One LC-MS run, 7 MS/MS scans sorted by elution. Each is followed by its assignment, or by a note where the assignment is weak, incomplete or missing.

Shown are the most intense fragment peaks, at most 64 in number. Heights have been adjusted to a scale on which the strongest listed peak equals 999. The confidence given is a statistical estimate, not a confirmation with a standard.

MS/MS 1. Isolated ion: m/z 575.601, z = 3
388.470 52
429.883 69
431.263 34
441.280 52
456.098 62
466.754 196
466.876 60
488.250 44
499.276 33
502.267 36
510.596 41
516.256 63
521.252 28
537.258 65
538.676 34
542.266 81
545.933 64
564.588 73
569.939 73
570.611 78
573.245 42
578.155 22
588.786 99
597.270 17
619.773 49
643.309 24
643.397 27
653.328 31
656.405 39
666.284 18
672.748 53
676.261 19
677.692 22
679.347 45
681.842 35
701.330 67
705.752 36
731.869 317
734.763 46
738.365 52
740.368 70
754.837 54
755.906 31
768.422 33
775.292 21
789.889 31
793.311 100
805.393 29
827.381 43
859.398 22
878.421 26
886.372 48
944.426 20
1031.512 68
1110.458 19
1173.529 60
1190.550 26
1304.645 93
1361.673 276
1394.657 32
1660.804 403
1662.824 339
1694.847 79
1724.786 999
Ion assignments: 466.75: y8²⁺; 588.79: y10²⁺ +ED; 1304.65: y11 +K; 1361.67: y12 +G; 731.87: y13²⁺ +T; 488.25: y13³⁺; 805.39: y14²⁺ +M[Oxidation]; 537.26: y14³⁺; 793.31: b7; 775.29: b7-H2O; 569.94: precursor-NH3³⁺; 1724.79: precursor
First choice: DM[Oxidation]TGKEDNYRGPAVR 0.90
Molecular formula: C70H113N23O26S; Cleavages seen: 6 of 14; Source protein: Coatomer subunit gamma-1 (COPG1, Q9Y678); Location: 112-126; Precursor neutral mass: 1723.781 Da; Residues the ladder does not order: E6-D7, N8-R15

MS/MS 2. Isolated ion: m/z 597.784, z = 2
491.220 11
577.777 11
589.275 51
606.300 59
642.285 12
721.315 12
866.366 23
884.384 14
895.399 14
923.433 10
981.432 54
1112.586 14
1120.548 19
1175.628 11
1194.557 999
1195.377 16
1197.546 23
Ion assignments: 606.30: y5; 721.32: y6 +D; 884.38: y7 +Y; 981.43: y8 +P; 491.22: y8²⁺; 589.28: b5; 866.37: b7 +YN; 1194.56: precursor
First choice: GRPYDYNGPR 0.99
Molecular formula: C52H75N17O16; Cleavages seen: 5 of 9; Source protein: Protein disulfide-isomerase A4 (PDIA4, P13667); Location: 261-270; Precursor neutral mass: 1193.553 Da; Residues the ladder does not order: G1-R2, Y6-N7, G8-R10

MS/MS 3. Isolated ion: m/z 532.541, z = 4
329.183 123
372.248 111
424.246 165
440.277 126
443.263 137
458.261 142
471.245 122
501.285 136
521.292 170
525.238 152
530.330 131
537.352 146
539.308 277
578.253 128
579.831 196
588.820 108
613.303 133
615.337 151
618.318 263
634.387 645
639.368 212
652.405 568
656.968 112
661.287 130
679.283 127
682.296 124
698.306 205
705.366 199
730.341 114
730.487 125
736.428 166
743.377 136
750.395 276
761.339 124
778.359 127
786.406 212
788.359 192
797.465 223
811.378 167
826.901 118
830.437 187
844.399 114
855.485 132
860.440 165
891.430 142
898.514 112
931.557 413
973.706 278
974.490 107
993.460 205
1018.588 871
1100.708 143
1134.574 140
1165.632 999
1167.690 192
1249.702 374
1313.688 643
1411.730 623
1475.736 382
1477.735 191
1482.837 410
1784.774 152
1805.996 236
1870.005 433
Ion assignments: 730.49: y6; 931.56: y8 +SN; 1018.59: y9 +S; 1475.74: y12 +YM[Oxidation]F; 830.44: y14²⁺ +AL; 1870.01: y16 +PL; 652.41: b6; 618.32: b16³⁺; 501.29: y9-NH3²⁺; 786.41: y13-NH3²⁺; 634.39: b6-H2O; 797.47: b7-H2O; 705.37: int PLALYM[Oxidation]
First choice: EKPLALYM[Oxidation]FSSNDKVIKK 0.90
Molecular formula: C97H159N23O28S; Cleavages seen: 7 of 17; Source protein: Aldehyde dehydrogenase, dimeric NADP-preferring (ALDH3A1, P30838); Location: 359-376; Precursor neutral mass: 2126.135 Da; Residues the ladder does not order: E1-K2, P3-L4, A5-L6, Y7-F9, S11-N12, D13-I16

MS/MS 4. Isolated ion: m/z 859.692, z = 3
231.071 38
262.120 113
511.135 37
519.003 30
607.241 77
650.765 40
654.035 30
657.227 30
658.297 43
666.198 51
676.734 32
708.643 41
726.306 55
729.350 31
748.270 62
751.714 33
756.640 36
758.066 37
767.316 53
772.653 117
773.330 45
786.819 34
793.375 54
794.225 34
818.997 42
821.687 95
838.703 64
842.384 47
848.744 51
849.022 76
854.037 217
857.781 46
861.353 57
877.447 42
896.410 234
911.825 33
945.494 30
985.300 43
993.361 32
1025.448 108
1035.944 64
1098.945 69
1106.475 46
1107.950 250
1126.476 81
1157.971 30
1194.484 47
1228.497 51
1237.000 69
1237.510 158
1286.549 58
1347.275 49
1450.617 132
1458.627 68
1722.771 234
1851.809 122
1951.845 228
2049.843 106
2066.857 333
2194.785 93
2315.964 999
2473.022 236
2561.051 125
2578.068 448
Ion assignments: 896.41: y7; 1025.45: y8 +E; 1286.55: y10 +NF; 1722.77: y14; 1851.81: y15 +E; 1107.95: y18²⁺ +M[Oxidation]DT; 2315.96: y19 +T; 772.65: y19³⁺; 821.69: y20³⁺ +F; 262.12: b2 +NF; 2049.84: y17-H2O; 1098.95: y18-H2O²⁺; 854.04: precursor-NH3³⁺
First choice: NFTM[Oxidation]DTESSVYNFEGEDYREK 0.90
Molecular formula: C110H157N27O43S; Cleavages seen: 8 of 20; Source protein: SWI/SNF-related matrix-associated actin-dependent regulator of chromatin subfamily A member 5 (SMARCA5, O60264); Location: 702-722; Precursor neutral mass: 2576.054 Da; Residues the ladder does not order: M4-T6, S8-Y11, N12-F13, G15-K21

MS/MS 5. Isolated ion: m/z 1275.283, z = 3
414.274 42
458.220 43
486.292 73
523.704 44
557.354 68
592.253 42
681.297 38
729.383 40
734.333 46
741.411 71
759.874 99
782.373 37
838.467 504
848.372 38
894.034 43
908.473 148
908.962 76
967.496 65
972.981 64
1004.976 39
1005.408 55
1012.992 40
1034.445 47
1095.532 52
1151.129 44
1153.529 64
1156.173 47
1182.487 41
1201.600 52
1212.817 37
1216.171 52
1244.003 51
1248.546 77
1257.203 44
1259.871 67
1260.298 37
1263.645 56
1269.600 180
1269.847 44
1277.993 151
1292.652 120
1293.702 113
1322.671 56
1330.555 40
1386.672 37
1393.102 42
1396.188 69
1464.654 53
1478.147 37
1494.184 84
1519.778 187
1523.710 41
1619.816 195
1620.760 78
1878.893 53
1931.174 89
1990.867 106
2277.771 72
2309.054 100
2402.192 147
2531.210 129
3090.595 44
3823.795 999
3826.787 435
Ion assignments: 486.29: y4; 741.41: y7 +PSA; 838.47: y8 +P; 967.50: y9 +E; 1292.65: y12 +PEV; 759.87: y14²⁺ +PE; 1619.82: y15 +T; 908.47: y17²⁺ +PV; 972.98: y18²⁺ +E; 2402.19: y22; 1201.60: y22²⁺; 734.33: b6; 848.37: b7 +N; 1034.45: b8 +W; 1523.71: b12; 1386.67: y25-H2O²⁺; 1990.87: b16-H2O; 1269.60: precursor-NH3³⁺; 3823.80: precursor; 458.22: int TLEN
First choice: DFQTLENWM[Oxidation]LQTLNEEPVTPEPEVEPPSAPELK 0.90
Molecular formula: C170H259N39O59S; Cleavages seen: 14 of 32; Source protein: Thioredoxin domain-containing protein 5 (TXNDC5, Q8NBS9); Location: 156-188; Precursor neutral mass: 3822.827 Da; Residues the ladder does not order: D1-E6, M9-Q11, L13-E15, P17-V18, P20-E21, P22-V24, P27-A29, P30-K33

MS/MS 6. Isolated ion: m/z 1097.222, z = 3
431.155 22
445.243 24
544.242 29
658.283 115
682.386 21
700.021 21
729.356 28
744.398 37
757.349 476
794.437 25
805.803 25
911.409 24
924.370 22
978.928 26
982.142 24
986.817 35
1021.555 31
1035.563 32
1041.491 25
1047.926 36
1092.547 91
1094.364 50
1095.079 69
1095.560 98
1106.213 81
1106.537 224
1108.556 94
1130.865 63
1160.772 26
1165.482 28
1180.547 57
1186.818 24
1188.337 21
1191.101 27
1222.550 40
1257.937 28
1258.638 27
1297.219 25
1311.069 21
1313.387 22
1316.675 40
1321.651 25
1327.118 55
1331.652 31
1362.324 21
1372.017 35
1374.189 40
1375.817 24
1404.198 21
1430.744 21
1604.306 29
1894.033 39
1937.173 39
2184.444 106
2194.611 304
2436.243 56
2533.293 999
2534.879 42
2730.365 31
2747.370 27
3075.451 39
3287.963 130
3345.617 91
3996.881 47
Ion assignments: 1894.03: y19; 2436.24: y25; 2533.29: y26 +P; 1316.68: y27²⁺ +V; 431.16: b4; 544.24: b5 +L; 658.28: b6 +N; 757.35: b7 +V; 911.41: b9 +PG; 1258.64: y26-NH3²⁺; 729.36: a7
First choice: [Gln->pyro-Glu]-QGFDLNVPGGEIDASLKAPDVDVNIAGPDAALK 0.60
Precursor neutral mass: 3288.644 Da

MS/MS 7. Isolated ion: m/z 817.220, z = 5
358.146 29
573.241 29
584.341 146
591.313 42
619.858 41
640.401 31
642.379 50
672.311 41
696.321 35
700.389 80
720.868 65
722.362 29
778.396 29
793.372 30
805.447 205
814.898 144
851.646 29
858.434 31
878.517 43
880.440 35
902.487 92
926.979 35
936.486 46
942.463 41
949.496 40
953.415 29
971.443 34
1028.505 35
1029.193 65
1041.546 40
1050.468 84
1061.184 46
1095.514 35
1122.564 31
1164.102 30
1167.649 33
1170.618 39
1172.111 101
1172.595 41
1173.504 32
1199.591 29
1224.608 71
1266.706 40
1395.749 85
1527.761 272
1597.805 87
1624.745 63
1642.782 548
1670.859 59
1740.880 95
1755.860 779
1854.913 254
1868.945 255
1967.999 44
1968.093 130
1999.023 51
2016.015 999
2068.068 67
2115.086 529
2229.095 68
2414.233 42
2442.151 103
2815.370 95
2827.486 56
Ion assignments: 700.39: y6; 720.87: y13²⁺; 1527.76: y14 +S; 1642.78: y15 +D; 1755.86: y16 +I; 1868.95: y17 +L; 2016.02: y18 +F; 2115.09: y19 +V; 1172.11: y21²⁺ +DI; 2414.23: y22 +A; 1028.51: y29³⁺; 1199.59: y33³⁺; 642.38: b6; 805.45: b7 +Y; 902.49: b8 +P; 1167.65: b11 +PPA; 1266.71: b12 +V; 1395.75: b13 +E; 1597.81: b15 +SD; 1854.91: b18 +AAD; 1968.00: b19 +I; 1164.10: b22²⁺ +VFL; 1624.75: y15-H2O; 1999.02: y18-NH3; 591.31: int PPPAVE
First choice: LLASTRYPPPAVESDAADIVFLIDSSEGVRPDGFAHIR 0.90
Molecular formula: C183H285N49O57; Cleavages seen: 20 of 37; Source protein: Collagen alpha-3(VI) chain (COL6A3, P12111); Location: 1419-1456; Precursor neutral mass: 4081.064 Da; Residues the ladder does not order: L1-T5, P10-A11, S14-D15, S26-D32, G33-R38

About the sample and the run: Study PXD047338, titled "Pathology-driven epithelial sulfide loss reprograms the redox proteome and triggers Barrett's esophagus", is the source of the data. Sample origin: Homo sapiens. The study examines protein persulfidation and total proteome changes in esophageal epithelium across healthy squamous, reflux-exposed (GERD) and metaplastic (Barrett's esophagus) tissue from patients. Experimental models altering hydrogen sulfide levels are also used. The sample: material: esophageal biopsy. The proteins had been digested by trypsin. The instrument in this experiment was timsTOF Pro 2.